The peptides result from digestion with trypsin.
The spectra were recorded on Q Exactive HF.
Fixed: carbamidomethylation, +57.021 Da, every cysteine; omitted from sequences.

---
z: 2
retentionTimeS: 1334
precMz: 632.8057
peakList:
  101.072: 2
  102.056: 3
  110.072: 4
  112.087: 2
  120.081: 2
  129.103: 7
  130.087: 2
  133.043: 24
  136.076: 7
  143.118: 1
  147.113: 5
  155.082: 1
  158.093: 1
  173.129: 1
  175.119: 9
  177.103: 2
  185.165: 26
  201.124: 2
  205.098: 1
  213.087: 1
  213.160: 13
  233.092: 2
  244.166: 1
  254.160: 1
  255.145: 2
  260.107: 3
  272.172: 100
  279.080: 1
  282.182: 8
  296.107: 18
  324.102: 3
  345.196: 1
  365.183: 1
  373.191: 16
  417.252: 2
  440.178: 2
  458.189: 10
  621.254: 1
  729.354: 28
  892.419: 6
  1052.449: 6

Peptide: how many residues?
11 residues long.

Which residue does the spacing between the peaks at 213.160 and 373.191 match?
Taking the difference yields 160.031, in agreement with cysteine (C) with carbamidomethylation, residue mass 160.031.

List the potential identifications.
LVCYPGSTDPR (firm, 99%)

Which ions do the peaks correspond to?
* 112.087 = imm R-NH3
* 133.043 = imm C(cam)
* 136.076 = imm Y
* 155.082 = PG internal
* 158.093 = y1-NH3
* 175.119 = y1
* 185.165 = a2
* 213.087 = DP internal
* 213.160 = b2
* 254.160 = y2-H2O
* 255.145 = y2-NH3
* 260.107 = VC internal
* 272.172 = y2
* 296.107 = CY-CO internal
* 324.102 = CY internal
* 345.196 = a3
* 365.183 = y7++
* 373.191 = b3
* 458.189 = PGSTD internal
* 729.354 = y7
* 892.419 = y8
* 1052.449 = y9

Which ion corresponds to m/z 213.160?
Ion b2 is the peak at m/z 213.160: the first 2 residues (LV), charge 1+.

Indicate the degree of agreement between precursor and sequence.
theoretical_mz=632.8032; error=+4.0 ppm.